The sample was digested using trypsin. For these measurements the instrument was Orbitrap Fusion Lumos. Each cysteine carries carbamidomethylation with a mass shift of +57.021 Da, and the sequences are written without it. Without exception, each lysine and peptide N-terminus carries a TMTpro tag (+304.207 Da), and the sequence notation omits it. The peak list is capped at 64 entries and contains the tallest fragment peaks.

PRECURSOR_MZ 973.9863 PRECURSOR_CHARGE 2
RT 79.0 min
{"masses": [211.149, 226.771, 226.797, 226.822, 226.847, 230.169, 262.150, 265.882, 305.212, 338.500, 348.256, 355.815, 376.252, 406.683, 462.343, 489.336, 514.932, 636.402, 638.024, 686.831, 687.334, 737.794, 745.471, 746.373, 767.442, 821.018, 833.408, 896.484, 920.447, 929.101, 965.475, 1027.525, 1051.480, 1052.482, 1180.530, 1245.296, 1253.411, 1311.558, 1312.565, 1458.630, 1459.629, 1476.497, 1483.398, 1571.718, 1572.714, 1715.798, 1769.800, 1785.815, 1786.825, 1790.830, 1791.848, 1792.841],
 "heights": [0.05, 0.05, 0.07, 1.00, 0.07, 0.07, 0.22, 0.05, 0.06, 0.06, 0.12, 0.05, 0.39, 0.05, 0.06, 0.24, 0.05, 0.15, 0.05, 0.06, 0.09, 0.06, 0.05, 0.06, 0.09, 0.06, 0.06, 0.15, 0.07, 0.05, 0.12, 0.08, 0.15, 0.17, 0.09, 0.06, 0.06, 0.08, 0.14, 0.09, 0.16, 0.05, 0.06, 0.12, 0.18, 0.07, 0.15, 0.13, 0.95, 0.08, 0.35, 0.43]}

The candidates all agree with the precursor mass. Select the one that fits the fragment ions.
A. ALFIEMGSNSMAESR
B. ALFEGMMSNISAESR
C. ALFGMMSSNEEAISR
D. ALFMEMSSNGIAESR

Choose D, ALFMEMSSNGIAESR.

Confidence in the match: 99%
Peak labels: 376.252 [b1] | 489.336 [b2] | 262.150 [y2] | 1572.714 [y14 M+1] | 1052.482 [y10 M+1] | 896.484 [b5] | 636.402 [b3] | 1051.480 [y10] | 965.475 [parent-NH3(2+)] | 348.256 [a1] | 1571.718 [y14] | 1458.630 [y13] | 1180.530 [y11] | 767.442 [b4] | 1027.525 [b6] | 1311.558 [y12] | 920.447 [y9] | 305.212 [cleaved tag] | 746.373 [y7] | 833.408 [y8]